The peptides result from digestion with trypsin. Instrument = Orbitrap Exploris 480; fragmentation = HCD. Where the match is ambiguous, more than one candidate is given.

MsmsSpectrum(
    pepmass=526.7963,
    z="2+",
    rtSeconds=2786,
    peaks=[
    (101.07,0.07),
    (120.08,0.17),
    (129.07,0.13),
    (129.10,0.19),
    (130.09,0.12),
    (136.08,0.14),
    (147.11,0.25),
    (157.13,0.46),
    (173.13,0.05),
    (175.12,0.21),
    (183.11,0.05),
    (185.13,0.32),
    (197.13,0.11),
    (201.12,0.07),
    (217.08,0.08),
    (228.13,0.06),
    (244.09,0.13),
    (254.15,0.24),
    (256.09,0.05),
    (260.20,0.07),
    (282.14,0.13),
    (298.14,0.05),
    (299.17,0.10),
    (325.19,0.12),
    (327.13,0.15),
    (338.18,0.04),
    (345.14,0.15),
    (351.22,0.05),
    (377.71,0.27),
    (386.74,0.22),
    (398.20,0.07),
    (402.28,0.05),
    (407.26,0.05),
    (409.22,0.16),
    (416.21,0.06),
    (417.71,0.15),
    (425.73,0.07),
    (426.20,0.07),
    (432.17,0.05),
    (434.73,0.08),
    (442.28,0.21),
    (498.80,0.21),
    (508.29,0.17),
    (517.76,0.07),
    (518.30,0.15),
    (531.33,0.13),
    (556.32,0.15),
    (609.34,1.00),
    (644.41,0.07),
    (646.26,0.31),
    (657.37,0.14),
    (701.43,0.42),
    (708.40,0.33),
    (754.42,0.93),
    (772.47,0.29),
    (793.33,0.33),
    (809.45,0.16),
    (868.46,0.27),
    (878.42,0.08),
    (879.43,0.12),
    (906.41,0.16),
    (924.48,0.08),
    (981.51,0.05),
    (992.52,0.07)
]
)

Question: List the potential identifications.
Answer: ALNPTNPVAR (0.99)

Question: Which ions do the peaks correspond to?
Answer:
a2: 157.13
y1: 175.12
b2: 185.13
b3-NH3: 282.14
b3: 299.17
int. LNP: 325.19
y7^2+: 377.71
y8-H2O^2+: 425.73
y8^2+: 434.73
y4: 442.28
y5: 556.32
y6: 657.37
y7: 754.42
y8: 868.46
Likely interfering peptide: AGDTVTVAYR/2 at m/z 526.77, with b2 129.07, b3 244.09, y2 338.18, b4 345.14, y3 409.22, y4 508.29, y5 609.34, y6 708.40, y7 809.45, y8 924.48, y9 981.51